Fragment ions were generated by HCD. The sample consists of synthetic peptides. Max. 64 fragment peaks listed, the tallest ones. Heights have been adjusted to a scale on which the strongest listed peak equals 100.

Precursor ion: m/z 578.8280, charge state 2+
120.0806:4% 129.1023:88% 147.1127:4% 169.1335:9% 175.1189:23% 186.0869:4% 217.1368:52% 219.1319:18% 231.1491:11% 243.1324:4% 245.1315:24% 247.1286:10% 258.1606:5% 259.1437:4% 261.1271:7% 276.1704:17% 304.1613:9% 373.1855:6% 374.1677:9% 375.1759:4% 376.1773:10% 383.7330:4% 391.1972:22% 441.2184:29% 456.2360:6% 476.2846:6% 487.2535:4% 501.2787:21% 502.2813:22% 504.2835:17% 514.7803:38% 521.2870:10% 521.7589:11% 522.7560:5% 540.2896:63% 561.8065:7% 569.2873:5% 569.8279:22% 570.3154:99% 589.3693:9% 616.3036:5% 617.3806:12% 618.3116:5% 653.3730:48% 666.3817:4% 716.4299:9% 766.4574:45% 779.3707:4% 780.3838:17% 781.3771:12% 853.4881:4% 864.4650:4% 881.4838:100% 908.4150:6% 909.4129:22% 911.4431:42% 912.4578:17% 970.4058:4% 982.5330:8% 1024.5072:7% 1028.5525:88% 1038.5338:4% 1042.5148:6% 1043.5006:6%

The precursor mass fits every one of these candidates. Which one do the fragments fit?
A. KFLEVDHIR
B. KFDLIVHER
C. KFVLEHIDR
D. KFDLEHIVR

Answer: B
The counts of b and y ions that match are 7 for A, 16 for B, 7 for C and 11 for D.

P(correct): 0.99
Peak identities:
ion	m/z
Imm-F	120.0806
y1+	175.1189
b2-H2O+	258.1606
b2-NH3+	259.1437
b2+	276.1704
y2+	304.1613
b3-H2O+	373.1855
b3-NH3+	374.1677
y6++	383.7330
b3+	391.1972
y3+	441.2184
a4+	476.2846
b4-NH3+	487.2535
b4+	504.2835
y8++	514.7803
y4+	540.2896
prec-H2O++	569.8279
prec-NH3++	570.3154
y5+	653.3730
b6+	716.4299
y6+	766.4574
b7+	853.4881
y7-NH3+	864.4650
y7+	881.4838
b8+	982.5330
y8+	1028.5525